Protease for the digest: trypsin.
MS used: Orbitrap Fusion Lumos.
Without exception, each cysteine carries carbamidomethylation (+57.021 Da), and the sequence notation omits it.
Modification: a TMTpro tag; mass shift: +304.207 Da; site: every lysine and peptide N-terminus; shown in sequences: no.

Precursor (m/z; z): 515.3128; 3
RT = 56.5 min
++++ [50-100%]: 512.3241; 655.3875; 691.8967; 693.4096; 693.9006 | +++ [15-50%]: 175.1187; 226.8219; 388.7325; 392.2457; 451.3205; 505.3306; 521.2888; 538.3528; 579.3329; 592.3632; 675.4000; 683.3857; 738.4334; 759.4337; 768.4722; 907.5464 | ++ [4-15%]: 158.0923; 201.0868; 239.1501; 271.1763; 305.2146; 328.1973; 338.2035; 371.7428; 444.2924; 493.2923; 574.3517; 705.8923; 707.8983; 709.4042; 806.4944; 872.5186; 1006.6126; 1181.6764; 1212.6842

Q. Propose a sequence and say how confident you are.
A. SEVRLPNGVLR (high)

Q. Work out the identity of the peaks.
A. y1 175.1187; y4 444.2924; y6 655.3875; y6++ 328.1973; y7 768.4722; y9++ 512.3241; b1 392.2457; b2 521.2888; b4++ 388.7325; b8++ 579.3329; y1-NH3 158.0923; y2-NH3 271.1763; y8-NH3 907.5464; y9-NH3 1006.6126; b4-NH3 759.4337; b5-NH3 872.5186; a2 493.2923; a3 592.3632; whole tag 305.2146